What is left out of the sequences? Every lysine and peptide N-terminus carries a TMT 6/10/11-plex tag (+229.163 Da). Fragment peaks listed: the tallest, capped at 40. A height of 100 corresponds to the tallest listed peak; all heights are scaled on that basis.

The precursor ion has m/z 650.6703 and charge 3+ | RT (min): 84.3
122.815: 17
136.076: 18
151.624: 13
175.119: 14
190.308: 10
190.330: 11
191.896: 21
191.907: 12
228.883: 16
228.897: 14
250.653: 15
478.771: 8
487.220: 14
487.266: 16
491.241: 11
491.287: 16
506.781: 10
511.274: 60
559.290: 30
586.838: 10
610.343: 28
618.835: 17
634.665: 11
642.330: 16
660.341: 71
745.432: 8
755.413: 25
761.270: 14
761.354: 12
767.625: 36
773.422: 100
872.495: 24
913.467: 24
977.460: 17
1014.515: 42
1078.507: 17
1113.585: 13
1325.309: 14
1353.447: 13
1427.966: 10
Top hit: DVDTLVTGM[Oxidation]YVGHAAR
Assignment confidence: 0.99
Chemical formula: C81[13C]4H137N22[15N]O27S
Theoretical neutral mass: 1948.9880 Da
Backbone bonds with an ion: 8 of 15
Protein: Probable nitronate monooxygenase (BWR10_10110, A0A171J788)
Location: 214-229
Protein's organism: Lacticaseibacillus rhamnosus
Peak labels:
122.815: 17 ?
136.076: 18 Imm-Y
151.624: 13 ?
175.119: 14 y1
190.308: 10 ?
190.330: 11 ?
191.896: 21 ?
191.907: 12 ?
228.883: 16 ?
228.897: 14 ?
250.653: 15 ?
478.771: 8 ?
487.220: 14 ?
487.266: 16 ?
491.241: 11 ?
491.287: 16 ?
506.781: 10 ?
511.274: 60 y5
559.290: 30 b3
586.838: 10 ?
610.343: 28 y6
618.835: 17 ?
634.665: 11 ?
642.330: 16 b4-18
660.341: 71 b4
745.432: 8 a5
755.413: 25 b5-18
761.270: 14 ?
761.354: 12 ?
767.625: 36 ?
773.422: 100 b5
872.495: 24 b6
913.467: 24 y9-64
977.460: 17 y9
1014.515: 42 y10-64
1078.507: 17 y10
1113.585: 13 y11-64
1325.309: 14 ?
1353.447: 13 ?
1427.966: 10 ?

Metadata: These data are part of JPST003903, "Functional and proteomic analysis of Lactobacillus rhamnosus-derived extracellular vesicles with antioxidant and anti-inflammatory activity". Organism of origin: Lacticaseibacillus rhamnosus. Recorded for this sample: strain: BS-Pro-8 (KCTC 15876BP); material: bacterial vesicles (extracellular vesicles and cell-derived vesicles, pooled); method: TMT 6-plex, nano-LC C18, Orbitrap Exploris 480; tmt channels: extracellular vesicles and cell-derived vesicles. The enzyme used for digestion was trypsin. Which fragmentation method? HCD.